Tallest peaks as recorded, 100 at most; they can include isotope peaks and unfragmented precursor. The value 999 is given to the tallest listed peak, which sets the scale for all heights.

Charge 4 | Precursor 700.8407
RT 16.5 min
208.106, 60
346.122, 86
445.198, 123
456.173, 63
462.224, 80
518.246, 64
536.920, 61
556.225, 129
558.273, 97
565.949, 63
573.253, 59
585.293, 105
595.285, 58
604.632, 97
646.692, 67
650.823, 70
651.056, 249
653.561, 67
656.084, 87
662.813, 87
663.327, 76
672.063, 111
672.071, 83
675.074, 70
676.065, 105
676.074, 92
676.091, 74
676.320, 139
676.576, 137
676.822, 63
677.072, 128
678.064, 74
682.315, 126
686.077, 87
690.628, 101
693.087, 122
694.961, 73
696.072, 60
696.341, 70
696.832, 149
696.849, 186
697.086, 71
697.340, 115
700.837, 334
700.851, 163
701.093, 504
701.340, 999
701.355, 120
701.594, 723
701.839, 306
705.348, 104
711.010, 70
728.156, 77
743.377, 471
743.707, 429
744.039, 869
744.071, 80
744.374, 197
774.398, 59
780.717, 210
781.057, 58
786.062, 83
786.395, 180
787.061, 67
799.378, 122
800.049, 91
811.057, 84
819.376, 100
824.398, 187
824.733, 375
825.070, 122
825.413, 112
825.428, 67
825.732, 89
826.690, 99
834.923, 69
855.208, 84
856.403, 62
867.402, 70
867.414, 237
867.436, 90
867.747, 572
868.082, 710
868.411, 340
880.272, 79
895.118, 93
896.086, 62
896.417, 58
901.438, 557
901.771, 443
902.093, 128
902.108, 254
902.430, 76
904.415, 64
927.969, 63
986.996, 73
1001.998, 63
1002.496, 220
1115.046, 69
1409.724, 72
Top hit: VTEDQPQGHLQRYSTQIHSFREGS
Est. probability: 99%
Elemental formula: C119H182N38O41
Theoretical neutral mass: 2799.3325 Da
Mass error: +0.4 ppm
Backbone bonds with an ion: 12 of 23
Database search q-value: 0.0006
Organism: Mus musculus
Observed mass: 2799.334 Da
Peak annotations: y5 595.285 | y6 682.315 | y7 819.376 | y14+++ 565.949 | y17++ 1001.998 | y18+++ 711.010 | y19+++ 743.377 | y20+++ 786.062 | y21+++ 824.398 | y22+++ 867.414 | y23++++ 676.074 | b4 445.198 | b5 573.253 | b13+++ 518.246 | b5-NH3 556.225 | precursor-H2O++++ 696.341 | precursor++++ 700.837 | y23++++ isotope 676.320 | y23++++ 2nd isotope 676.576 | y23++++ 3rd isotope 676.822 | precursor++++ isotope 701.093 | precursor++++ 2nd isotope 701.340 | precursor++++ 3rd isotope 701.594 | y19+++ isotope 743.707 | y19+++ 2nd isotope 744.039 | y19+++ 3rd isotope 744.374 | y20+++ isotope 786.395 | y21+++ isotope 824.733 | y21+++ 2nd isotope 825.070 | y22+++ isotope 867.747 | y22+++ 2nd isotope 868.082 | y22+++ 3rd isotope 868.411

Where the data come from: The analysed material came from Mus musculus. Sample details: material: pancreas; extract: endogenous peptide extract. The peptides under study were measured in the absence of a protease digestion step. The instrument was timsTOF HT.